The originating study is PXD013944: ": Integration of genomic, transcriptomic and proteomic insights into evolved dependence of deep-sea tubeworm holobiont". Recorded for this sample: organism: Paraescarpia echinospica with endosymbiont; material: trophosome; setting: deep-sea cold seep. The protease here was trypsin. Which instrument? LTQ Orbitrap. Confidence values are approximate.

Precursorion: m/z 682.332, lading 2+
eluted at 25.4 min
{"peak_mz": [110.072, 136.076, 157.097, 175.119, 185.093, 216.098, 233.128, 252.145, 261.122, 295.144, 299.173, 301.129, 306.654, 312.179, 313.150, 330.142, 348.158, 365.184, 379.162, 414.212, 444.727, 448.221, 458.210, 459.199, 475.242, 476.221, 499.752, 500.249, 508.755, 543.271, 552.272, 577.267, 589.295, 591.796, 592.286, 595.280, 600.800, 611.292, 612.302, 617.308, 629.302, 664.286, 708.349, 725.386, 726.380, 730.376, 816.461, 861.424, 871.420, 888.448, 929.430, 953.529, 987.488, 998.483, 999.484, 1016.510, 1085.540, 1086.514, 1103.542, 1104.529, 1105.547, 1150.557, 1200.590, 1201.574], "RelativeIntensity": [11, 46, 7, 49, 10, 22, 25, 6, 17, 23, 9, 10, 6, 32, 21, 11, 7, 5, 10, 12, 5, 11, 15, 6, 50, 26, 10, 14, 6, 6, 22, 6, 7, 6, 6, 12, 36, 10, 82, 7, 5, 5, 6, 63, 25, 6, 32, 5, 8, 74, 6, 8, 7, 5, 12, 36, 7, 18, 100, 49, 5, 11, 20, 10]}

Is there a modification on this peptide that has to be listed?
No modification to report.

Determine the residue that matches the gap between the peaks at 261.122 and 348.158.
With a residue mass of 87.032, serine (S) matches the gap of 87.036.

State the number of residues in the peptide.
A total of 10 residues.

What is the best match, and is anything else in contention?
YPSQYLHYHR
ID confidence: 0.99
Other candidates: none

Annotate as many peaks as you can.
y(1) 175.12 | y(2) 312.18 | y(3) 475.24 | y(4) 612.30 | y(5) 725.39 | y(6) 888.45 | y(6)(2+) 444.73 | y(7) 1016.51 | y(7)(2+) 508.76 | y(8) 1103.54 | y(8)(2+) 552.27 | y(9) 1200.59 | y(9)(2+) 600.80 | b(2) 261.12 | b(3) 348.16 | b(4) 476.22 | b(9)(2+) 595.28 | y(5)-NH3 708.35 | y(7)-NH3 999.48 | y(7)-NH3(2+) 500.25 | y(8)-H2O 1085.54 | y(8)-NH3 1086.51 | y(8)-H2O(2+) 543.27 | y(9)-H2O(2+) 591.80 | y(9)-NH3(2+) 592.29 | b(3)-H2O 330.14 | b(4)-H2O 458.21 | b(7)-H2O 871.42 | a(2) 233.13 | a(4) 448.22 | internal PS-CO 157.10 | internal PS 185.09 | internal SQ 216.10 | internal HY 301.13 | internal PSQ 313.15 | internal SQY 379.16 | internal YLH 414.21 | immonium H 110.07 | immonium Y 136.08

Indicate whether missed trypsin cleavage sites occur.
None present.

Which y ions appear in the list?
y1, y2, y3, y4, y5, y6, y7, y8 and y9.

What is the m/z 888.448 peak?
Assignment for m/z 888.448: y(6), i.e. the last 6 residues (YLHYHR), charge 1+.

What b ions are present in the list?
b2, b3, b4 and b9.